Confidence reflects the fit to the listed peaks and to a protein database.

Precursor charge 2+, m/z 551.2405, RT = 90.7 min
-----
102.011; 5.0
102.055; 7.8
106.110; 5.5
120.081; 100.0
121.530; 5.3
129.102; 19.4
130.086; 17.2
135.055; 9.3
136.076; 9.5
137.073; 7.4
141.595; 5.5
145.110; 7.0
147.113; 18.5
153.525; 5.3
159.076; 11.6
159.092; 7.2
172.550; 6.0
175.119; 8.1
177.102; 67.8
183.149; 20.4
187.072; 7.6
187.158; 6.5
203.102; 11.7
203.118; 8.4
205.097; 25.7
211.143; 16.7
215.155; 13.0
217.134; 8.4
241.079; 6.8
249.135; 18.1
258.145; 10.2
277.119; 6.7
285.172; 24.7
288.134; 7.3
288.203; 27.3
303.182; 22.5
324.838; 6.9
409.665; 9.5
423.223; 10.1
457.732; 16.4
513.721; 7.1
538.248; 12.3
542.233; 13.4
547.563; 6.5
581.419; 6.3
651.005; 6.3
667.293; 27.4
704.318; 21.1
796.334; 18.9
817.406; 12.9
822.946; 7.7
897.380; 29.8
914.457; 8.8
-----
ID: GFTEEDFEK - 0.99
Mods: none
Formula: C49H68N10O19
Explained intensity: 51%
Taxon: Physcomitrium patens
Observed mass: 1100.466 Da
Residues whose order the peaks leave open: G1-F2, F7-E8
Assignments: 102.055 (imm E), 120.081 (imm F), 129.102 (y1-H2O), 130.086 (y1-NH3), 147.113 (y1), 177.102 (a2), 205.097 (b2), 258.145 (y2-H2O), 277.119 (internal FE), 288.134 (b3-H2O), 423.223 (y3), 513.721 (y8-H2O^2), 538.248 (y4), 542.233 (p-H2O^2), 667.293 (y5), 796.334 (y6), 897.380 (y7)

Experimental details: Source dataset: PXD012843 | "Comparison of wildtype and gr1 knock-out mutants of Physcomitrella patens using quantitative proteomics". The sample under study is from Physcomitrium patens. Recorded for this sample: material: protonema; treatment: low light; mixed genotypes: wild type background (plastid roGFP2 sensor line) and gr1 knockout. Proteins were subjected to digestion with trypsin. Setup: Q Exactive, HCD.